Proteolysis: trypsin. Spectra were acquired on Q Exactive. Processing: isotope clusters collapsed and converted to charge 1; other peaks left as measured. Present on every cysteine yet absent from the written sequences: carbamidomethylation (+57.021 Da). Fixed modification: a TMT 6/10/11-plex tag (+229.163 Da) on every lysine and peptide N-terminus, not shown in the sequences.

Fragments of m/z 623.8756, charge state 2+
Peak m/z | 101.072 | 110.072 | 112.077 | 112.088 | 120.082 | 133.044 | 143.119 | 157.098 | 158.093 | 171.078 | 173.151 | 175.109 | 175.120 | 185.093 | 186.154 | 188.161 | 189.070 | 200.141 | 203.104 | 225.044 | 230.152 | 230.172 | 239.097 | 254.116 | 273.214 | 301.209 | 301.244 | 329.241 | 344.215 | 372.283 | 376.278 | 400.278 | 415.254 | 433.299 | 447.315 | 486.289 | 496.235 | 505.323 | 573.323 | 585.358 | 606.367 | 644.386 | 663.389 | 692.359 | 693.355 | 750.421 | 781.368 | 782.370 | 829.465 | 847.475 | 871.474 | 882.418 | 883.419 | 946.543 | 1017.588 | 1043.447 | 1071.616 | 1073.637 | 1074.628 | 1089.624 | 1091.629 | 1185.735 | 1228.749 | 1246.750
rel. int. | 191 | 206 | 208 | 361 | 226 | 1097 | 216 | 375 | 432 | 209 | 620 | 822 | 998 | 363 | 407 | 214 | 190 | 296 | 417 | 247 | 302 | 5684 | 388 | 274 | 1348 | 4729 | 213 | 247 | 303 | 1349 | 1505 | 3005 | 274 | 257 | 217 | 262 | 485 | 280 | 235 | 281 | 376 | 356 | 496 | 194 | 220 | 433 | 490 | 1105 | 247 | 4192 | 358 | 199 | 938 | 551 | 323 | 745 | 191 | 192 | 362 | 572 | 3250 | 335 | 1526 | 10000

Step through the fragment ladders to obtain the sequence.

The precursor ion (m/z 623.8756, charge 2+) has a neutral mass of 1245.737 Da.

y series from the C-terminal end, starting value H2O + H+ (19.018):
y1 376.278: +357.260 = K(+229.16)
y2 505.323: +129.045 = E
y3 606.367: +101.044 = T
y4 663.389: +57.022 = G
y5 750.421: +87.032 = S
y6 847.475: +97.054 = P
y7 946.543: +99.068 = V
What is left from the last y ion to MH+: 300.20 = A with the terminal +229.16

In the b series, reading runs from the N-terminus and begins at a proton (1.007):
b1 301.209: +300.202 = A with the terminal +229.16
b2 400.278: +99.069 = V
b(n) 871.474: +471.196 = unidentified residues
The last b ion falls 357.26 short of MH+ minus water, which corresponds to K(+229.16)

The match is AVPSGTEK (calculated mass 1245.733 Da).

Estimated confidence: 0.99
Peak annotations: {"376.28": "y1 +K", "505.32": "y2 +E", "606.37": "y3 +T", "663.39": "y4 +G", "750.42": "y5 +S", "847.48": "y6 +P", "946.54": "y7 +V", "301.21": "b1 +A", "400.28": "b2 +V", "871.47": "b7", "829.47": "y6-H2O", "273.21": "a1", "372.28": "a2", "1246.75": "p", "230.17": "cleaved tag"}